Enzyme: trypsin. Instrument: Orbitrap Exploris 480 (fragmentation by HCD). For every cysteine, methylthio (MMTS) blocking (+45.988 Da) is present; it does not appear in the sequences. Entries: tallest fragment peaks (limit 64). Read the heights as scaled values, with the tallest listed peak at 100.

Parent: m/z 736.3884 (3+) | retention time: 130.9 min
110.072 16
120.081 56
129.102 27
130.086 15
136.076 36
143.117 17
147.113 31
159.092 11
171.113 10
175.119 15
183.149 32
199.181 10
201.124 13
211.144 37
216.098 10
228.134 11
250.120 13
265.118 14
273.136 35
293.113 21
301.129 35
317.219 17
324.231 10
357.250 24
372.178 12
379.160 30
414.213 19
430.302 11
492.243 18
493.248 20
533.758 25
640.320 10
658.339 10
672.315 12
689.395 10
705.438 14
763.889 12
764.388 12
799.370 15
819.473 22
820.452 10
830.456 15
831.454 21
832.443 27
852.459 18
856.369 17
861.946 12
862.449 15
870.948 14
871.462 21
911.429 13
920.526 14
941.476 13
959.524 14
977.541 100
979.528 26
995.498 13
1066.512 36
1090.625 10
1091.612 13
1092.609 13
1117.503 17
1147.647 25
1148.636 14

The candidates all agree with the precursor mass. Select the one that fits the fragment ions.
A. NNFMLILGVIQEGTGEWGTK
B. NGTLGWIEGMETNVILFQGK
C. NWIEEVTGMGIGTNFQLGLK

Answer: C
In terms of matched b and y ions, the counts are 1 for A, 3 for B and 11 for C.

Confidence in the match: 90%
Peaks accounted for:
- 147.113: y(1)
- 317.219: y(3)
- 430.302: y(4)
- 819.473: y(7)
- 920.526: y(8)
- 977.541: y(9)
- 1090.625: y(10)
- 1147.647: y(11)
- 301.129: b(2)
- 414.213: b(3)
- 1117.503: b(10)
- 129.102: y(1)-H2O
- 130.086: y(1)-NH3
- 959.524: y(9)-H2O
- 911.429: b(8)-H2O
- 273.136: a(2)
- 228.134: GIG internal
- 372.178: IEE internal
- 120.081: imm. F
- 159.092: imm. W